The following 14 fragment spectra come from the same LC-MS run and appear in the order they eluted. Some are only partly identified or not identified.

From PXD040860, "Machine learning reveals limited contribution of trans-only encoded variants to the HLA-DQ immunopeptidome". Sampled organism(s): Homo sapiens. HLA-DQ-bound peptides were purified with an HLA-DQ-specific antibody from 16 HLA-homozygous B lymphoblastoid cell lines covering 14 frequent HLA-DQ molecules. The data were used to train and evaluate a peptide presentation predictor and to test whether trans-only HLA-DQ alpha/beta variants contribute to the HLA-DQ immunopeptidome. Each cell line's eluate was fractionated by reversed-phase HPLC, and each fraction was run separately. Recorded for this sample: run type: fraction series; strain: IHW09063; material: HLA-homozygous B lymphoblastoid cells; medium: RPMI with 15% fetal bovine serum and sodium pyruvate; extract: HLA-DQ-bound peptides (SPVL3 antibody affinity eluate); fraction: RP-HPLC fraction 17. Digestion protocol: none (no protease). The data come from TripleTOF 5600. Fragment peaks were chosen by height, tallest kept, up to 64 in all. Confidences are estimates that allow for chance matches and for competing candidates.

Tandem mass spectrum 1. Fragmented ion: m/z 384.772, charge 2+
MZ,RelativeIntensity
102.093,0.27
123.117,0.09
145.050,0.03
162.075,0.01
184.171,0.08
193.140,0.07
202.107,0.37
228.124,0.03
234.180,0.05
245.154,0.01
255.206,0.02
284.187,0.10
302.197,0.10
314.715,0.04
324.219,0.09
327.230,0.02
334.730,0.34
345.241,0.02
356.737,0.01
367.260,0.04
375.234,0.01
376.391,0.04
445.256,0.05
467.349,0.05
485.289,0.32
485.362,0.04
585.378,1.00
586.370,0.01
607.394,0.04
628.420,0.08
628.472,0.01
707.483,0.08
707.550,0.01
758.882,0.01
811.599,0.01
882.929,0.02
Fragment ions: no ion series assigned
Match: no confident match

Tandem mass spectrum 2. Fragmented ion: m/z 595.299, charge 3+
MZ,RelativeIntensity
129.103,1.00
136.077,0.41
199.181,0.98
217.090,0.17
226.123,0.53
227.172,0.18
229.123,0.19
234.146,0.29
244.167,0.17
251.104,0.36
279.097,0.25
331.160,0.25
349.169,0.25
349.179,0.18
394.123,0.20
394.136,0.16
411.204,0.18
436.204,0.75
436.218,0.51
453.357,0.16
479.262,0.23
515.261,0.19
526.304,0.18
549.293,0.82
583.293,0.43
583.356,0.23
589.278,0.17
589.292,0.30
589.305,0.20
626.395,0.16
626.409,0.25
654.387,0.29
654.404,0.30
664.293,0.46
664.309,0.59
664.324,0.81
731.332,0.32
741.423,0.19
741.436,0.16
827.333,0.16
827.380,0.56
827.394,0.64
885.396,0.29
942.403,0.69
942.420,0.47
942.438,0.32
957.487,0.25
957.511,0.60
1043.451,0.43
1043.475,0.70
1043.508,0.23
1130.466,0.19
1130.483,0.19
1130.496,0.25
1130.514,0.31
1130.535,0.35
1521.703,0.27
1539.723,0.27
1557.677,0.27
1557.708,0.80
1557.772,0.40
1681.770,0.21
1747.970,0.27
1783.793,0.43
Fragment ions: y2 = 234.146, y3 = 349.169, y4 = 436.204, y5 = 549.293, y6 = 664.309, y7 = 827.380, y8 = 942.403, y9 = 1043.451, y10 = 1130.483, y14 = 1557.708, b2 = 227.172, b5 = 583.356, b6 = 654.387, b7 = 741.423, b9 = 957.511, b9 2+ = 479.262, y3-H2O = 331.160, y14-H2O = 1539.723, a2 = 199.181, a6 = 626.395, prec-H2O 3+ = 589.292, internal DY-CO = 251.104, internal DY = 279.097, internal DYD = 394.123, Imm-Y = 136.077
Match: LIKNNASTDYDLSDKS (almost certain)
Modified residues: none

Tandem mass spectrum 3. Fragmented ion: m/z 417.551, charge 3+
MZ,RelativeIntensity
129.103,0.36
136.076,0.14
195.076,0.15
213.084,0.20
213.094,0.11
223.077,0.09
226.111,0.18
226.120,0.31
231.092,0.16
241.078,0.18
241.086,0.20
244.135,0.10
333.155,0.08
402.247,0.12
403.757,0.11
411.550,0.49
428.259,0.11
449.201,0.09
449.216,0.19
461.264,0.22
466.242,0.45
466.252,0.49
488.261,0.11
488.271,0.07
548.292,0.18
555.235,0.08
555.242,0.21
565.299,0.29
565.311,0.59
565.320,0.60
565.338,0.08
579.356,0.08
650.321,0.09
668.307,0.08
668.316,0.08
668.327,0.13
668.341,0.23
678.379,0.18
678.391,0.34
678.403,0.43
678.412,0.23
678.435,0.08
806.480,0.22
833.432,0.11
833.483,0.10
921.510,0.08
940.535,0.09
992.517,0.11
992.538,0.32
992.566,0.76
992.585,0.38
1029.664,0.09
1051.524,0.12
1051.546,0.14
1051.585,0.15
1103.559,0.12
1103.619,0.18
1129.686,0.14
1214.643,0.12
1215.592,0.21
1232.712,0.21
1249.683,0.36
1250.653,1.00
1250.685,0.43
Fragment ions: y3 = 466.242, y4 = 565.311, y5 = 678.391, y6 = 806.480, y6 2+ = 403.757, y7 = 921.510, y7 2+ = 461.264, y8 = 992.566, y3-NH3 = 449.216, y4-NH3 = 548.292, y8-NH3 2+ = 488.271, y9-H2O = 1103.559, b2-H2O = 241.078, b5-H2O = 555.242, b6-H2O = 668.327, b9-H2O = 1051.546, a2 = 231.092, prec-H2O 3+ = 411.550, prec = 1250.653, Imm-Y = 136.076
Match: EEADKLVRQY (almost certain)
Modified residues: none

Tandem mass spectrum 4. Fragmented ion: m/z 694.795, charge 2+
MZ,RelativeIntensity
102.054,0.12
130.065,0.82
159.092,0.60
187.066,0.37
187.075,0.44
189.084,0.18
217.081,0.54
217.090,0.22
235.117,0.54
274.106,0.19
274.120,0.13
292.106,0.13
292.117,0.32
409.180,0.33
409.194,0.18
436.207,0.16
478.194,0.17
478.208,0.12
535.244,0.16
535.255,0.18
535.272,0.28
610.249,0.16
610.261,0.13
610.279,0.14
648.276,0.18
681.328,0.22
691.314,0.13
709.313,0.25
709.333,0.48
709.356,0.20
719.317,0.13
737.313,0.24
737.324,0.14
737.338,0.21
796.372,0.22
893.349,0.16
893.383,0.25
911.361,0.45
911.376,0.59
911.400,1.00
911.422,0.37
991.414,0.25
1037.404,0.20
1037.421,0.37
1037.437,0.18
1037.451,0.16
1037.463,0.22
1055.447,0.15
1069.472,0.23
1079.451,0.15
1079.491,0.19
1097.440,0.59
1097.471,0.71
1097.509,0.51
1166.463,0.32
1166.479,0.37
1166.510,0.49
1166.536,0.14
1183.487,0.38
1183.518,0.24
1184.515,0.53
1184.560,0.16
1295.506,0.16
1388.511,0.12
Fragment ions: y3 = 292.117, y4 = 478.194, y8 = 893.349, b4 = 409.180, b6 = 610.261, b7 = 709.333, b8 = 796.372, b9 = 911.376, b10 = 1097.471, b11 = 1184.515, y2-H2O = 187.075, y3-H2O = 274.106, b5-H2O = 478.208, b7-H2O = 691.314, b9-H2O = 893.383, b10-H2O = 1079.451, b11-H2O = 1166.479, b12-H2O = 1295.506, b12-H2O 2+ = 648.276, a7 = 681.328, a10 = 1069.472, internal PHSNV = 535.272, Imm-E = 102.054, Imm-W = 159.092
Match: SSPHSNVSDWSEG (almost certain)
Modified residues: none

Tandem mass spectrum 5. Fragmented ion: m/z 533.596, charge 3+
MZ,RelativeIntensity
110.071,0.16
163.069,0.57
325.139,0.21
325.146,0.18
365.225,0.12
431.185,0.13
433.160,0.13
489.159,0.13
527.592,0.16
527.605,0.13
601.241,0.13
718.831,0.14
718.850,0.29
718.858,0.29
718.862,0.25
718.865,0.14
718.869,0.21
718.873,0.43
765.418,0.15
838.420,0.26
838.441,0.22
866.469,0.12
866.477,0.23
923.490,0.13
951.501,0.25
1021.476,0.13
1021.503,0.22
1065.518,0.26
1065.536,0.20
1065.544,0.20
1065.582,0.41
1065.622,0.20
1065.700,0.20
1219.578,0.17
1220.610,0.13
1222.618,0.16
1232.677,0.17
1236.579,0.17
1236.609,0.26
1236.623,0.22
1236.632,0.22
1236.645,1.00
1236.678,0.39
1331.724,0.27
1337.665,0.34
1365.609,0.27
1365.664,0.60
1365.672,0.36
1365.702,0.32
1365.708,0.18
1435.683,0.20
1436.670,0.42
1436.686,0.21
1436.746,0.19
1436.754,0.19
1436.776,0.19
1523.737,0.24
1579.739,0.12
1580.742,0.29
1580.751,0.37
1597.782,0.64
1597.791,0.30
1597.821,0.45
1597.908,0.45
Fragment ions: y2 = 163.069, b7 = 838.420, b8 = 951.501, b11 = 1236.623, b12 = 1365.664, b13 = 1436.686, b13 2+ = 718.858, b14 = 1523.737, y12-H2O = 1236.579, b11-NH3 = 1219.578, a8 = 923.490, a12 = 1337.665, prec-H2O 3+ = 527.592, Imm-H = 110.071
Match: SEKELNHLAVDEASG (highly likely)
Modified residues: none

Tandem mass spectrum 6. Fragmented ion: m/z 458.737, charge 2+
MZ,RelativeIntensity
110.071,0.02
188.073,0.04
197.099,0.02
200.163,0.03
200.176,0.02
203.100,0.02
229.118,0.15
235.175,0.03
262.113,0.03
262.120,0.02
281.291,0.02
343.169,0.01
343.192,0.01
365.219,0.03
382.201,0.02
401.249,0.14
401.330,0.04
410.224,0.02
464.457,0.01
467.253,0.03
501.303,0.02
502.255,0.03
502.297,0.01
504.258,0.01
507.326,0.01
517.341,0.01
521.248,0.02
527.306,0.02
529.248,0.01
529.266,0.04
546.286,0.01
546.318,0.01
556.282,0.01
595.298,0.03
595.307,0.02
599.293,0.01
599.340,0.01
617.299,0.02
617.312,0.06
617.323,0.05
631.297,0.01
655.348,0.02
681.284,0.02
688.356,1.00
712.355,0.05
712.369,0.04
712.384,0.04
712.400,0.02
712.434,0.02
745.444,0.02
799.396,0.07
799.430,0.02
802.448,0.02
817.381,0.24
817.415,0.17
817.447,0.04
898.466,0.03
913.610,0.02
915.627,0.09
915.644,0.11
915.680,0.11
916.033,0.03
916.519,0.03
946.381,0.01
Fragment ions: y2 = 262.120, y5 = 546.286, y6 = 617.312, y7 = 688.356, y8 = 817.381, b2 = 229.118, b5 = 527.306, b7 = 655.348, b8 = 712.369, y5-NH3 = 529.248, y8-H2O = 799.396
Match: VEAARGAGW (almost certain)
Modified residues: none

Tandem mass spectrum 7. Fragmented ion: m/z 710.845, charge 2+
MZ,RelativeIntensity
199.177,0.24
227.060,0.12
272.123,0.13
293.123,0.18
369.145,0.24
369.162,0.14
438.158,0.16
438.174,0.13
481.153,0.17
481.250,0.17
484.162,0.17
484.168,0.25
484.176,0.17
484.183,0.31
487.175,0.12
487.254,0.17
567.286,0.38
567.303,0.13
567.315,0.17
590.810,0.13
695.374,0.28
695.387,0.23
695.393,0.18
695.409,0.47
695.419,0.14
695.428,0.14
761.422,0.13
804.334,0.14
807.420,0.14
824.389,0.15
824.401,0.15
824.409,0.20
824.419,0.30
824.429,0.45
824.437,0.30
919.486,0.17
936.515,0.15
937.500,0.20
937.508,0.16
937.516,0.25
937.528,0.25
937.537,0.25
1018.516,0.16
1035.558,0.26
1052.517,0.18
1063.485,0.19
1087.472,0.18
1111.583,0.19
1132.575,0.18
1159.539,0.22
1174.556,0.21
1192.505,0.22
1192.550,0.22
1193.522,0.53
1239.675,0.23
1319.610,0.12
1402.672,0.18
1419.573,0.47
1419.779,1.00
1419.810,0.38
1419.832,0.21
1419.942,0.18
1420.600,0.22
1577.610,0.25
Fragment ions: y4 = 567.286, y5 = 695.387, y6 = 824.429, y7 = 937.508, y8 = 1052.517, y9 2+ = 590.810, b3 = 369.145, b4 = 484.168, y2-NH3 = 293.123, y6-NH3 = 807.420, y7-H2O = 919.486
Match: (-17.03)-QEQDLEKTRQY (highly likely)
Modified residues: cyclisation to pyroglutamate on the N-terminus

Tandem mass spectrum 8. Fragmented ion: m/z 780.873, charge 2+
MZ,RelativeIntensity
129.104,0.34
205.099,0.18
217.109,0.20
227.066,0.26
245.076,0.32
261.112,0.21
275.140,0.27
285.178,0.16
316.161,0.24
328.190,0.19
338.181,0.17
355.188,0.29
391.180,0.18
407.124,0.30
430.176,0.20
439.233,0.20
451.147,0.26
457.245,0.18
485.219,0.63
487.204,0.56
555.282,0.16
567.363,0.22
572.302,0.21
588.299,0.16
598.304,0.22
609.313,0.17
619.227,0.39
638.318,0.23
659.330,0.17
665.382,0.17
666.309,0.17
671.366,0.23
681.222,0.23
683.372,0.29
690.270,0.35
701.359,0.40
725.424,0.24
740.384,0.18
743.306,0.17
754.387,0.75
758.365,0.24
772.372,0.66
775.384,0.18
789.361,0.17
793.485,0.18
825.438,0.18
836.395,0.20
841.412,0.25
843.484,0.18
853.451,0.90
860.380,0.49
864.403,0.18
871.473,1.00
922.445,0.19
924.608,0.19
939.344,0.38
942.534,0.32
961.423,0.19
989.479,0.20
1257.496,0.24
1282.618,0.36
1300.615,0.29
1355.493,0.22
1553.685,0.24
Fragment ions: y2 = 261.112, y5 = 619.227, y6 = 690.270, y7 = 789.361, y8 = 860.380, b4 = 457.245, b5 = 588.299, b6 = 701.359, b7 = 772.372, b8 = 871.473, b9 = 942.534, b12 = 1300.615, b4-H2O = 439.233, b6-H2O = 683.372, b7-H2O = 754.387, b8-H2O = 853.451, b12-H2O = 1282.618, a8 = 843.484
Match: EAKQMIAVADENQN (highly likely)
Modified residues: none

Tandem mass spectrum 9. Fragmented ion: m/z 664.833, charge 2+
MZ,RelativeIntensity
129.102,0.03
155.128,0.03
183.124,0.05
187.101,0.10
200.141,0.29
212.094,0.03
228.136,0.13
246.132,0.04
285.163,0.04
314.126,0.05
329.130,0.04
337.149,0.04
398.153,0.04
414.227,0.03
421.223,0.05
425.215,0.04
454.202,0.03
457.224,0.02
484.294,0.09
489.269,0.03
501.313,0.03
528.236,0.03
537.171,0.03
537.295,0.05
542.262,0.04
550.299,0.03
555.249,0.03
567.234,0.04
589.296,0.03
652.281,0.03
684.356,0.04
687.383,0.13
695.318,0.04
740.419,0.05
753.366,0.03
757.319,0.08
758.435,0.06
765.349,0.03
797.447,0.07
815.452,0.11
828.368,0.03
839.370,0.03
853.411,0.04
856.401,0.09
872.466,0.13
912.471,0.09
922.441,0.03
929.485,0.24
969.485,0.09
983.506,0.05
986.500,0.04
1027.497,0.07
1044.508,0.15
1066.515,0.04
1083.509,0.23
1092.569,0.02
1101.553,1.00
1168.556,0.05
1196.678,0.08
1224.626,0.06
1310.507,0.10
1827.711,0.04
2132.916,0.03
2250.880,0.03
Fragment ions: y4 = 501.313, y6 = 687.383, y7 = 758.435, y8 = 815.452, y9 = 872.466, y10 = 929.485, y11 = 1044.508, y12 = 1101.553, b2 = 228.136, b3 = 285.163, b5 = 457.224, b10 = 828.368, b12 = 1083.509, b12 2+ = 542.262, y4-NH3 = 484.294, y7-H2O = 740.419, y8-H2O = 797.447, y10-NH3 = 912.471, y11-NH3 = 1027.497, b9-H2O = 695.318, b12-NH3 = 1066.515, a2 = 200.141
Match: NIGDGGGAADRVIN (almost certain)
Modified residues: none

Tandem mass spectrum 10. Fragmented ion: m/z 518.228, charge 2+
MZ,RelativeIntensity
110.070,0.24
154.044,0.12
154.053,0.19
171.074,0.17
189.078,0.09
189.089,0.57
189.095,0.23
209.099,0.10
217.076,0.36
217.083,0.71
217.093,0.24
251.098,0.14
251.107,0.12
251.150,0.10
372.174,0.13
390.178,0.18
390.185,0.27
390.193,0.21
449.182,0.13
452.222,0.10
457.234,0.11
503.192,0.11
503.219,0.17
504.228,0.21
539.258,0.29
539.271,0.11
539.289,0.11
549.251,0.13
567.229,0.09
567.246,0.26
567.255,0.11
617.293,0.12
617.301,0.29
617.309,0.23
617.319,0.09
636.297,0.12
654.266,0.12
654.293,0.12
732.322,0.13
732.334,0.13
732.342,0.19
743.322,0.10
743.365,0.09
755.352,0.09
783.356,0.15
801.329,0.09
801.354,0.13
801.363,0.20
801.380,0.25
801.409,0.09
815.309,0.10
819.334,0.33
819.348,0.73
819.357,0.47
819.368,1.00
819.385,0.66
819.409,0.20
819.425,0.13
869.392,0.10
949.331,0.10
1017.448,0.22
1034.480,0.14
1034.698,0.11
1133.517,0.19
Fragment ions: y3 = 390.178, y4 = 504.228, y5 = 617.301, y6 = 732.334, y7 = 819.368, b2 = 217.083, y3-H2O = 372.174, y7-H2O = 801.354, a2 = 189.089, internal LNHS = 452.222, Imm-H = 110.070
Match: SESDLNHSF (highly likely)
Modified residues: none

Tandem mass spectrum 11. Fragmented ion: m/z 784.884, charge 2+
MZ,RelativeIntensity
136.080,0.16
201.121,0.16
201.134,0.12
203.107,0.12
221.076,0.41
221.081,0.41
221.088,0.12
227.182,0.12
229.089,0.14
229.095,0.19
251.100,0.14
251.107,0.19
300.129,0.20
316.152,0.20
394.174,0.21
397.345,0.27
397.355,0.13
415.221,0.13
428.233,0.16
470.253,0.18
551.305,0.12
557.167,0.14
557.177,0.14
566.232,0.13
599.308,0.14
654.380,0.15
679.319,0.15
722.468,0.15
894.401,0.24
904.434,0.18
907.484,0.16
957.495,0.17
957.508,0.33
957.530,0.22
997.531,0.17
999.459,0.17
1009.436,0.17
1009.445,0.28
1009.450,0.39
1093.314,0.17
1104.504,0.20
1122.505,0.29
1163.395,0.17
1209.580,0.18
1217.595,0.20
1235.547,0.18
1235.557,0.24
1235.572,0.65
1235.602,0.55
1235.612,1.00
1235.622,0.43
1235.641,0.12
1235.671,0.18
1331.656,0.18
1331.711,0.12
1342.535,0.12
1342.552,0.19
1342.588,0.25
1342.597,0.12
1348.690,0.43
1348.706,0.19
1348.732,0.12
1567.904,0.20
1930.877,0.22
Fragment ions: y2 = 221.076, y12 = 1342.588, b2 = 227.182, b6 = 654.380, b9 = 957.495, b11 = 1235.602, b12 = 1348.690, y3-H2O = 316.152, b9-H2O 2+ = 470.253, b11-H2O = 1217.595, b12-NH3 = 1331.656, internal NNA = 300.129, internal KNNA = 428.233
Match: LIKNNASTDYDLSD (highly likely)
Modified residues: none

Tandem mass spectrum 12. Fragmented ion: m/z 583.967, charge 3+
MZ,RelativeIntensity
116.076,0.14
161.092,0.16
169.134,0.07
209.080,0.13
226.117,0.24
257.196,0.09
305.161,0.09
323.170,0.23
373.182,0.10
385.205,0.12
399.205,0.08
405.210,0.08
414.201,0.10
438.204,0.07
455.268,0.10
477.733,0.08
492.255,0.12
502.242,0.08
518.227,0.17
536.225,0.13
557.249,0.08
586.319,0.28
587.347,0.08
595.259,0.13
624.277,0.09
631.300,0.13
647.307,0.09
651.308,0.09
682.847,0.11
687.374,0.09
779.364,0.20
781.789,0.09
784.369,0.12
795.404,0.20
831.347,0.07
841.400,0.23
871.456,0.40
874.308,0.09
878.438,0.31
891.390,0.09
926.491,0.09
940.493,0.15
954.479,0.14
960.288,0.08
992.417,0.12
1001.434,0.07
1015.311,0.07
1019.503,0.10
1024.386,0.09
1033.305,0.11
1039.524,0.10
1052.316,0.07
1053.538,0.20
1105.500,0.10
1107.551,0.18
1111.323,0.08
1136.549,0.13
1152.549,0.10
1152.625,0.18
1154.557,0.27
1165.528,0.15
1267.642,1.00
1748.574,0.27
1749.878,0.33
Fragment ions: y2 = 161.092, b9 = 954.479, b9 2+ = 477.733, b10 = 1053.538, b11 = 1152.625, b12 = 1267.642, b13 2+ = 682.847, b15 2+ = 795.404, b6-NH3 = 651.308, prec = 1749.878, internal PPQ = 323.170, internal RES = 373.182, internal AVVD = 385.205, internal DPPQ = 438.204
Match: IPGDRESQAVVDPPQAA (highly likely)
Modified residues: none

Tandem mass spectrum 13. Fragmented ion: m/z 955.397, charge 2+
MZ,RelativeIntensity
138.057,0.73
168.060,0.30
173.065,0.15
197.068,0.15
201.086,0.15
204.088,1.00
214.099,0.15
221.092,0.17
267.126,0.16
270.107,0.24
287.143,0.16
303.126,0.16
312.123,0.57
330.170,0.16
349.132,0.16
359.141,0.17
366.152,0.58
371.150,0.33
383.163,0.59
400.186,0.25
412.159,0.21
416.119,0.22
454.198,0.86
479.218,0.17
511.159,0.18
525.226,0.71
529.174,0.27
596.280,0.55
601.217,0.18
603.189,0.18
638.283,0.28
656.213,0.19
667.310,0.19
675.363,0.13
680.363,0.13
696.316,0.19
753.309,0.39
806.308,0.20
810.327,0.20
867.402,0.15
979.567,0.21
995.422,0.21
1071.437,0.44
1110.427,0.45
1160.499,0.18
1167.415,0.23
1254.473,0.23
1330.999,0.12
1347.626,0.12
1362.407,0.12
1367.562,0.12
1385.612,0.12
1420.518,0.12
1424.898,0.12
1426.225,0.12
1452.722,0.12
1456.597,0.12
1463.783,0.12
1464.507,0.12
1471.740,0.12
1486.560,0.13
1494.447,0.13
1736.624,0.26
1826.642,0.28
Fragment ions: y8 = 806.308, y11 = 1071.437, y16 = 1456.597, b3 = 312.123, b4 = 383.163, b5 = 454.198, b6 = 525.226, b7 = 596.280, b8 = 667.310, b16 = 1347.626, y6-NH3 = 603.189, y12-H2O = 1110.427, y15-H2O = 1367.562, internal DGP = 270.107
Match: (-17.03)-QEAAAAAADGPPAADGEDGQD (highly likely)
Modified residues: cyclisation to pyroglutamate on the N-terminus

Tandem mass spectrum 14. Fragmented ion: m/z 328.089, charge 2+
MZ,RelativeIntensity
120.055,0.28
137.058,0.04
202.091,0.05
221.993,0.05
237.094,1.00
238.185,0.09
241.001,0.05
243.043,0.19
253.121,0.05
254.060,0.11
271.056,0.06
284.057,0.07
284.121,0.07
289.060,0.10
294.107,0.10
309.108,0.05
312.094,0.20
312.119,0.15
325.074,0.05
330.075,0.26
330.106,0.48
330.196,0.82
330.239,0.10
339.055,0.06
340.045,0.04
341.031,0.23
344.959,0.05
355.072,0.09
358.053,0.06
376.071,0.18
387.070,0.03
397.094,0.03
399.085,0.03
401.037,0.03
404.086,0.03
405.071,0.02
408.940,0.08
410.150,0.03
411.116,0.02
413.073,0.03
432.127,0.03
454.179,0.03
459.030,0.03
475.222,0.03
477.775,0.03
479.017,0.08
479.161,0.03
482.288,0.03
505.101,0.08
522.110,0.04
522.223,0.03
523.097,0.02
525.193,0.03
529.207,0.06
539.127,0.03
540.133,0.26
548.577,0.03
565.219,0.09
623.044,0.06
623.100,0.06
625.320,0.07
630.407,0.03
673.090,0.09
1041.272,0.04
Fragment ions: no ion series assigned
Match: no reliable match